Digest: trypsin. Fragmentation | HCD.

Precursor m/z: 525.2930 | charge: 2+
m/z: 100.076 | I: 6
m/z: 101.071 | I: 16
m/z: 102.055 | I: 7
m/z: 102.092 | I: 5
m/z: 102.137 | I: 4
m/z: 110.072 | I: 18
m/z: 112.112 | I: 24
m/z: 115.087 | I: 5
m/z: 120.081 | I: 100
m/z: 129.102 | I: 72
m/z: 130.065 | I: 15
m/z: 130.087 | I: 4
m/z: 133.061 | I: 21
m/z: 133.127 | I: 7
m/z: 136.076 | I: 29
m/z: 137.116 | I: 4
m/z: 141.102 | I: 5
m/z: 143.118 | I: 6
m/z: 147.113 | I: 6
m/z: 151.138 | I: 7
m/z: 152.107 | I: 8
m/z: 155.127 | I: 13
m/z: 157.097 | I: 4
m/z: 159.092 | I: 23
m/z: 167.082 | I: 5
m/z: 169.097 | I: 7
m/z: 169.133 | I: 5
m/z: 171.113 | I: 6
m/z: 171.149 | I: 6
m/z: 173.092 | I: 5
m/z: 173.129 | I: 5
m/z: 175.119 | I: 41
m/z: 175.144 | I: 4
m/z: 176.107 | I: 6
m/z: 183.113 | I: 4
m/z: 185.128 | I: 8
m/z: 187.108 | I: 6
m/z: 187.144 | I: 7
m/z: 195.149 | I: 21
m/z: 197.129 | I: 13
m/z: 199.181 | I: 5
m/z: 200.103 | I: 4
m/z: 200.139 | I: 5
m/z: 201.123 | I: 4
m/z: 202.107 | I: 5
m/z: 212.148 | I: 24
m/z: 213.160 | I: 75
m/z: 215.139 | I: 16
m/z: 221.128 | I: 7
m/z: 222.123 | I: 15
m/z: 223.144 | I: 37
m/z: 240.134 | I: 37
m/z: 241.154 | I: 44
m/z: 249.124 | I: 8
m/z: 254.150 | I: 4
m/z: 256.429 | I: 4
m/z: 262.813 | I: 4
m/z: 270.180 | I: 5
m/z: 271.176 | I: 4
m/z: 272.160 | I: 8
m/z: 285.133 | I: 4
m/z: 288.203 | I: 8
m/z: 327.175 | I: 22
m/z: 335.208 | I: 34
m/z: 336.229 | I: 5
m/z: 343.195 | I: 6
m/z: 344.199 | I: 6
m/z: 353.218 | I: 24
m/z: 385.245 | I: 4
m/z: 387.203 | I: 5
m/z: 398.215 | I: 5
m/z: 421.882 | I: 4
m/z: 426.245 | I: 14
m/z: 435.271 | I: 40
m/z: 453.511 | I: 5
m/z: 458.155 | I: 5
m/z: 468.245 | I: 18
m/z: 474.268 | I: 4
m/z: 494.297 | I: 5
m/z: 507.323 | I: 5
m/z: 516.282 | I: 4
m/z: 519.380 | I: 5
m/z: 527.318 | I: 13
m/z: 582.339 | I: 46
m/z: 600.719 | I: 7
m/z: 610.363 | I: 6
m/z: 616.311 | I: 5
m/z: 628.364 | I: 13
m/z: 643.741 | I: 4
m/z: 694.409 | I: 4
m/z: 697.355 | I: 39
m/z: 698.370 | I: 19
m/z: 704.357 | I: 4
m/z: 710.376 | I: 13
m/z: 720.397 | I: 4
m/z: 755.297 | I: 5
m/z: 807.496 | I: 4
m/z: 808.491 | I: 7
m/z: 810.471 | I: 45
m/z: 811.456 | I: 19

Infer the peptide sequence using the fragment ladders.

The neutral mass of the precursor (m/z 525.2930, 2+) is 1048.571 Da.

Starting from water plus a proton (19.018), the y series reads from the C-terminus:
y1 175.119: +156.101 = R
y2 288.203: +113.084 = L/I
y3 435.271: +147.068 = F
y4 582.339: +147.068 = F
From the end of the y ladder to the whole peptide (MH+): 467.24 = residues not identified by this step

For the b series, read from the N-terminus and start from a proton (1.007):
b? 240.134: +239.127 = residues not identified by this step
b? 353.218: +113.084 = L/I
b? 468.245: +115.027 = D

Sequence with mass gaps: [gap 239.127]LDFFLR. I and L are not distinguished.

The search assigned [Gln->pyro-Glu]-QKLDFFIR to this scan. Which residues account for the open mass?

The gap of 239.127 is [Gln->pyro-Glu]-QK, calculated 239.127.
The whole peptide comes to 1048.571 Da, against 1048.571 measured.

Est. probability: 99%
Assigned peaks:
120.081,immonium F
582.339,y4
175.119,y1
435.271,y3
240.134,b2
335.208,b3-H2O
353.218,b3
468.245,b4
101.071,immonium Q
222.123,b2-H2O
288.203,y2
516.282,prec-H2O 2+
271.176,y2-NH3